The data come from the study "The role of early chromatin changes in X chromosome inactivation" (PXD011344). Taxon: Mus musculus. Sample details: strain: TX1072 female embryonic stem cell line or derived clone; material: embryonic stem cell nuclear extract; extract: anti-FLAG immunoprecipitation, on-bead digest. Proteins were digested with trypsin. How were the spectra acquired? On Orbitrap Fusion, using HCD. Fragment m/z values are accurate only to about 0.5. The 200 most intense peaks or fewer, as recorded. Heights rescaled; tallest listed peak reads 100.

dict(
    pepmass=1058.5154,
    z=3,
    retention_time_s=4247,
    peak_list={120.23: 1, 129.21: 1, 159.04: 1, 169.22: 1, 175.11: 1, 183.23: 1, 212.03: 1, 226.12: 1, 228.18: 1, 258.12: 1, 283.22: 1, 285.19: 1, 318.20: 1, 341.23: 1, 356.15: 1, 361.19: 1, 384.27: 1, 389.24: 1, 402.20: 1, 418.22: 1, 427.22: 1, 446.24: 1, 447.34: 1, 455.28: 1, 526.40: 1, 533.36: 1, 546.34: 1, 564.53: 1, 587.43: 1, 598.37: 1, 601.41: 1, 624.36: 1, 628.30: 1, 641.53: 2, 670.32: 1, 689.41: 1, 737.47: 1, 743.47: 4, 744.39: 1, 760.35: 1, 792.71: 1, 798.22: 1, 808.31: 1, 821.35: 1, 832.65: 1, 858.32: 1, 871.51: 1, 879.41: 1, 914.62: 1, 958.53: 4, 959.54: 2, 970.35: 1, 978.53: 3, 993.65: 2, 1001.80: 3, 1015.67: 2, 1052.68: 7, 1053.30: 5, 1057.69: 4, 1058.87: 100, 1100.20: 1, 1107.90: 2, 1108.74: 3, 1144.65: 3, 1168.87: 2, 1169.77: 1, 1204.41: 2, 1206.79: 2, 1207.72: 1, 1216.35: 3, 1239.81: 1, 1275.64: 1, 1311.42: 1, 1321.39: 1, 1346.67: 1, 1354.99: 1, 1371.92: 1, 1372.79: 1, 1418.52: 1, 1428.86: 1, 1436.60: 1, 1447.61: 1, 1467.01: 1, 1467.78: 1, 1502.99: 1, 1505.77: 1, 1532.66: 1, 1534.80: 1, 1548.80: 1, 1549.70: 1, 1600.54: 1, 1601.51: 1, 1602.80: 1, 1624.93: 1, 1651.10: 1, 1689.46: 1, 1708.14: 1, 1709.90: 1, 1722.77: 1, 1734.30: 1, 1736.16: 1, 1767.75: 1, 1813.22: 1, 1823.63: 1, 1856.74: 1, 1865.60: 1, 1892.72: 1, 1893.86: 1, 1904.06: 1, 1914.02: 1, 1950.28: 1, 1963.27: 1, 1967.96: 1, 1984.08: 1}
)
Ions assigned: 175.11 [y_1]; 402.20 [y_3]; 533.36 [y_4]; 743.47 [y_6]; 871.51 [y_7]; 958.53 [y_8]; 1144.65 [y_10]; 641.53 [y_11++]; 821.35 [y_15++]; 914.62 [y_16++]; 993.65 [y_18++]; 1428.86 [y_25++]; 1001.80 [y_26+++]; 318.20 [b_3]; 1275.64 [b_11]; 1346.67 [b_12]; 1015.67 [b_18++]; 1108.74 [b_20++]; 1216.35 [b_22++]; 1321.39 [b_24++]; 285.19 [y_2-H2O]; 384.27 [y_3-H2O]; 1052.68 [p-H2O+++]; 120.23 [F immonium]; 159.04 [W immonium]; 744.39 [y_6 M+1]; 959.54 [y_8 M+1]
Possible identities: {"GIFLGDQWRDSAWGTSDHSVSQPIMVQR": "99%"}
Calculated monoisotopic mass: 3172.5149 Da; Species: Mus musculus; Neutral mass: 3172.524 Da; Order not shown by the fragments: G1-I2, L4-D10, G14-D17, S19-V20, P23-I24, V26-Q27